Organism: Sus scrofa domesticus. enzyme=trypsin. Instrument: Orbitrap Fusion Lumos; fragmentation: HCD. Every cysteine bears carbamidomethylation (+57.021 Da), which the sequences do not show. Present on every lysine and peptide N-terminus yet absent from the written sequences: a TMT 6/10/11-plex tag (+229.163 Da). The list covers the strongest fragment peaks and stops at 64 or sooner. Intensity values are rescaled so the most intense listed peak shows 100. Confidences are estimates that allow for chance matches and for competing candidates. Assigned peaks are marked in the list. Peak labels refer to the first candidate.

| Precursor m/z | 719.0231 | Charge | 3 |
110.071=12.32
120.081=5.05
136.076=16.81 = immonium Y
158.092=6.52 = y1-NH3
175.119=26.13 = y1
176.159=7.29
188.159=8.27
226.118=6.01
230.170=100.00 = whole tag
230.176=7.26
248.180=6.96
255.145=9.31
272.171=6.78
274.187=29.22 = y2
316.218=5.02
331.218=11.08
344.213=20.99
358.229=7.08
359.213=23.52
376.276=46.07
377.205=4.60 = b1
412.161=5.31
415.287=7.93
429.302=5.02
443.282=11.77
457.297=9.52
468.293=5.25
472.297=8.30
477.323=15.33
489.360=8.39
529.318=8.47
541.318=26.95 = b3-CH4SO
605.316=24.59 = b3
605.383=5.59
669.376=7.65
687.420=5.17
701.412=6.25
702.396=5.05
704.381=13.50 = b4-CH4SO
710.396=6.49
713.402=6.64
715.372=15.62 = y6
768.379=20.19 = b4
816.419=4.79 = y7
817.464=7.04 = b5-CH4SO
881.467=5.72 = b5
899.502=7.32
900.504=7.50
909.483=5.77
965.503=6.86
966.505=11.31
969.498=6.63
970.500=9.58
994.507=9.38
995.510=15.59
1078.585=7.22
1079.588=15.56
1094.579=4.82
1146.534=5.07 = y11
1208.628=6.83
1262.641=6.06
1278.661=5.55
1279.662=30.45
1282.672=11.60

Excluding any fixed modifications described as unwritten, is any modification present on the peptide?
Yes; oxidation on M1.

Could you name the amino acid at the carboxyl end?
It is arginine (R).

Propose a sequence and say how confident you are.
M[+15.9949]LDYLQGSGETPQTDVR
Match confidence: near certain
Probably mixed in: ELGPSVSLYSR, 2+, precursor 718.90. Ions: b2 (472.297); b3 (529.318); b5 (713.402); b7 (899.502); y9 (965.503); y10 (1078.585)